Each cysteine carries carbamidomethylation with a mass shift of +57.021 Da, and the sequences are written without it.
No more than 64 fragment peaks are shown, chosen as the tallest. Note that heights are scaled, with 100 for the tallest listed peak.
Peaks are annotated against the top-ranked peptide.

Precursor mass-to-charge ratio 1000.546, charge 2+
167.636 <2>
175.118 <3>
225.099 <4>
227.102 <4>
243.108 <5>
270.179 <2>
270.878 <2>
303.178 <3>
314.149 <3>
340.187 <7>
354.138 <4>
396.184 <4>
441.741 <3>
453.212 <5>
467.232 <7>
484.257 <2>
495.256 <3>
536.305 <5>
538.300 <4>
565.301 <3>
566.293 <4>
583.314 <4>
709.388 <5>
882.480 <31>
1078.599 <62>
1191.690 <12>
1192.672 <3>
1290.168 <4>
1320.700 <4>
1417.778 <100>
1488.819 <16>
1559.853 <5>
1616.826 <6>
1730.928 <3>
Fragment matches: y1 +R = 175.12; y3 +GA = 303.18; y10 = 882.48; y12 +PV = 1078.60; y13 +L = 1191.69; y15 +PE = 1417.78; y15²⁺ = 709.39; y16 +A = 1488.82; y17 +A = 1559.85; y19 +NG = 1730.93; b3 +GIV = 270.18; b7 = 583.31; b6-NH3 = 495.26; b7-H2O = 565.30; b7-NH3 = 566.29; internal-PE = 227.10; internal-NGA = 243.11; internal-PEL = 340.19; internal-PELPV = 536.31
Top candidate: GIVNGAAPELPVPTGGPAVGAR
Match probability: 90%
Alternative assignments: nothing close
Modifications: none | Formula: C88H146N26O27 | Explained intensity: 83% | Bond coverage: 9 of 21 | From protein: V-type proton ATPase subunit B, brain isoform (ATP6V1B2, P21281) | Position in protein: 8-29 | Observed mass: 1999.077 Da | Order not shown by the fragments: G1-V3, N4-G5, P8-E9, P11-V12, P13-V19, G20-A21

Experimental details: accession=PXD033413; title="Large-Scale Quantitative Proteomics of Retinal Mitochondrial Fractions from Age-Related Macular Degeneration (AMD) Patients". Biological source: Homo sapiens. Experimental condition: material: retinal pigment epithelium, organelle-enriched fraction; clinical group: early AMD (Minnesota Grading System stage 2). Proteolytic enzyme: trypsin. Acquisition instrument: Orbitrap Fusion Lumos.